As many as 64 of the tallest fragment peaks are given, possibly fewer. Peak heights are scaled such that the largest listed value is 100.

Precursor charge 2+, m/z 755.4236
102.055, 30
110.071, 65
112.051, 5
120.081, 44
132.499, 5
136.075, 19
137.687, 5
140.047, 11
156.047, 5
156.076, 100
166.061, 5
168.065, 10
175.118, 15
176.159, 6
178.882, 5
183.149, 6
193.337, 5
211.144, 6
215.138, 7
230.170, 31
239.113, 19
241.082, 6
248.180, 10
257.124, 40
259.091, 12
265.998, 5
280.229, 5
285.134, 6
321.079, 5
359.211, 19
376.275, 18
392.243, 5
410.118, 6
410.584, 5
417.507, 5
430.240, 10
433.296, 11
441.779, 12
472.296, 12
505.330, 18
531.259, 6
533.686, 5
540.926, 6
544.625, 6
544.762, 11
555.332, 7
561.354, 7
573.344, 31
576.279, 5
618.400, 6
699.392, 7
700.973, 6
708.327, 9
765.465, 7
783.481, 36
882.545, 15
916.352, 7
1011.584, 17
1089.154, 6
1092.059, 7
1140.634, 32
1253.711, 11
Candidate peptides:
#1 [+229.1629]-EITPLVEELTH (confidence 99%)
Modified residues: a TMT 6/10/11-plex tag on the N-terminus | Monoisotopic mass: 1508.8289 Da | Mass error: +2.5 ppm | Share of listed intensity explained: 59% | Cleavages seen: 9 of 10 | Protein: Uncharacterized protein (NEMVEDRAFT_v1g219533, A7SYJ1) | Location: 42-52 | Measured neutral mass: 1508.833 Da
Peak labels:
y1: 156.076
y2: 257.124
b1: 359.211
b2: 472.296
b3: 573.344
b5: 783.481
b6: 882.545
b7: 1011.584
b8: 1140.634
b9: 1253.711
y2-H2O: 239.113
b3-H2O: 555.332
b5-H2O: 765.465
internal PL-CO: 183.149
internal PL: 211.144
internal IT: 215.138
internal EE-H2O: 241.082
internal EE: 259.091
immonium E: 102.055
immonium H: 110.071
whole tag: 230.170

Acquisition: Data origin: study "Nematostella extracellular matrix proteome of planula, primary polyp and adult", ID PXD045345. This one is from Nematostella vectensis. Sample conditions: material: decellularized mesoglea (extracellular matrix). Digested with trypsin. Instrument used: Q Exactive.